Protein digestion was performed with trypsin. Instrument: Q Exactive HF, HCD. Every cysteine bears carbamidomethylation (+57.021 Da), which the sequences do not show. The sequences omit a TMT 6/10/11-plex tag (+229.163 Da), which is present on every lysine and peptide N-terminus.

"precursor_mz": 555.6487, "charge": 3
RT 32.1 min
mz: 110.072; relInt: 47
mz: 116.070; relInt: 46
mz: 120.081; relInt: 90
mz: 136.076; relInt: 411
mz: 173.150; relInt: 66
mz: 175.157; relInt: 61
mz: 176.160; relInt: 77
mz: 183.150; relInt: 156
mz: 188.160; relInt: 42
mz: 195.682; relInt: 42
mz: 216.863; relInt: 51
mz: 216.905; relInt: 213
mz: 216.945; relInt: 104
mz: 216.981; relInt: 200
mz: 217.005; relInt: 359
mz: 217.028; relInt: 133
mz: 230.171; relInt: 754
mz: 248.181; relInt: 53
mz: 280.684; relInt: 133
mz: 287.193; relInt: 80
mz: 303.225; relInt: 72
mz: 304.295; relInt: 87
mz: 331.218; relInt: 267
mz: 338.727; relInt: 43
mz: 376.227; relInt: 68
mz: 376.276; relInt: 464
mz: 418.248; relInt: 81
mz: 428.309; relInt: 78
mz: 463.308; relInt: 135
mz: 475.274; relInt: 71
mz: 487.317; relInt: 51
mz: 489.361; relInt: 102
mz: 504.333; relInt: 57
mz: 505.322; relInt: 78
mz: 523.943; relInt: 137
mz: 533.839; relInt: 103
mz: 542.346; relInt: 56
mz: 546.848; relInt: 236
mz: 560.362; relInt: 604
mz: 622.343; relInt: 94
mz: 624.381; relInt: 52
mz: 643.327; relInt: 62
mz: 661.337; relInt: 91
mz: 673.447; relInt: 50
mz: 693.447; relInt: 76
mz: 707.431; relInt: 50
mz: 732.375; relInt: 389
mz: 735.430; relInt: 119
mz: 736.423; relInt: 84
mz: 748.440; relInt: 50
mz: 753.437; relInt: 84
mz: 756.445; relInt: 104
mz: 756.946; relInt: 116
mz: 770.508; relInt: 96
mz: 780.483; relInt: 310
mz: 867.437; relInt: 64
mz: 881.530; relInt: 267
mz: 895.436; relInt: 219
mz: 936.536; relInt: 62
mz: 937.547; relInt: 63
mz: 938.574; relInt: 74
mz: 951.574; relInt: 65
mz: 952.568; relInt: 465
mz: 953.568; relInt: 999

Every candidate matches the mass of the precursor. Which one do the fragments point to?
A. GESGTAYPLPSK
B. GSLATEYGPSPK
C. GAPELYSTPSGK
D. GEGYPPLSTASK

A, that is, GESGTAYPLPSK. Count the b and y ions that match: 10 for A, 5 for B, 2 for C and 3 for D.

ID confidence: high
Explained peaks:
imm. Y 136.076
cleaved tag 230.171
y3++ 280.684
b1 287.193
y1 376.276
y2 463.308
a3 475.274
y3-H2O 542.346
y3 560.362
b5-H2O 643.327
b5 661.337
y4 673.447
b6 732.375
y5 770.508
b7 895.436